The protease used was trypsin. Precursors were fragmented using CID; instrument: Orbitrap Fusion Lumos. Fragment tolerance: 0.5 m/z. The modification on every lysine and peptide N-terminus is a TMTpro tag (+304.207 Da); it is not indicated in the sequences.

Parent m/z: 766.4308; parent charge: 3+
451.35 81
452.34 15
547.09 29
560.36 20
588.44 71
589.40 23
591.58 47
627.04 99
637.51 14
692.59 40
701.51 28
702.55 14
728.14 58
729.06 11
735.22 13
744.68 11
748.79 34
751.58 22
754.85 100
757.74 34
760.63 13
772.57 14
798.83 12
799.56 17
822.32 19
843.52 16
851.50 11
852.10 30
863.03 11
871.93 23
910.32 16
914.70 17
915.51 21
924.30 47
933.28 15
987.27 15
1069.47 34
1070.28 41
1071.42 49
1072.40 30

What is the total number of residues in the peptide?
17 residues.

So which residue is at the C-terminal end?
Lysine, K.

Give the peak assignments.
451.35 y1+ +K, 588.44 y2+ +H, 701.51 y3+ +L, 772.57 y4+ +A, 843.52 y5+ +A, 914.70 y6+ +A, 933.28 y16++, 591.58 b9++, 627.04 b10++ +A, 692.59 b11++ +M, 728.14 b12++ +A, 798.83 b14++ +AA, 924.30 b16++ +LH, 547.09 b8-H2O++, 760.63 precursor-H2O+++, 452.34 y1+ isotope, 589.40 y2+ isotope, 702.55 y3+ isotope

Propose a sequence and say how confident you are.
QTSSTTSLAAMAAALHK
Confidence in the match: 99%
Also possible: none close

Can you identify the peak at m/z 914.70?
The ion observed at m/z 914.70 is y6+. It represents the last 6 residues (AAALHK), charge 1+.